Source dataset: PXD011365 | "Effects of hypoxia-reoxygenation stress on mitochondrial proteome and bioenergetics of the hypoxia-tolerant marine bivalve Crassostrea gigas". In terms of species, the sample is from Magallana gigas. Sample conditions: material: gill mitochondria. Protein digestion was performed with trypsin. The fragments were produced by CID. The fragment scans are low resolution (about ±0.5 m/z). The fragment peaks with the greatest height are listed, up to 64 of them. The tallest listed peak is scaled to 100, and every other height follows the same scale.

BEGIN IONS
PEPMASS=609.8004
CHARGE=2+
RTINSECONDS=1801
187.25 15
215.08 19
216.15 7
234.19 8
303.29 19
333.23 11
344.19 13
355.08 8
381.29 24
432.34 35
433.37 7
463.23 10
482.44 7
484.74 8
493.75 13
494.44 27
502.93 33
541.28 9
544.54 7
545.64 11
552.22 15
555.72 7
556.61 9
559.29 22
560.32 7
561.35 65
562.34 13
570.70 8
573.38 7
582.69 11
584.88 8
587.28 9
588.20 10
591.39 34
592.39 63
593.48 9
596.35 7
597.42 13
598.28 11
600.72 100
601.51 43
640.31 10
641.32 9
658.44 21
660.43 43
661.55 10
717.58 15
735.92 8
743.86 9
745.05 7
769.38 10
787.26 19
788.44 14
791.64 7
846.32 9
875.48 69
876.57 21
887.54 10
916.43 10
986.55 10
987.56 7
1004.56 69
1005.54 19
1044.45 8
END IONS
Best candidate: TLESQVEEQR [99%]
Modified residues: none | Elemental formula: C49H83N15O21 | Monoisotopic mass: 1217.5888 Da | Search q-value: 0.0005 | From protein: Myosin heavy chain, non-muscle (CGI_10008717, K1QXX7) | Protein positions: 1300-1309 | Observed mass: 1217.586 Da | Residues the ladder does not order: T1-L2
Explained peaks:
y2	303.29
y3	432.34
y4	561.35
y5	660.43
y6	788.44
y7	875.48
y8	1004.56
y8²⁺	502.93
b2	215.08
b3	344.19
b5	559.29
b6	658.44
b8	916.43
b9	1044.45
y8-H2O	986.55
b5-H2O	541.28
b6-H2O	640.31
b7-H2O	769.38
a2	187.25
p-H2O²⁺	600.72
y3 isotope	433.37
b5 isotope	560.32
y4 isotope	562.34
y5 isotope	661.55
y7 isotope	876.57
y8 isotope	1005.54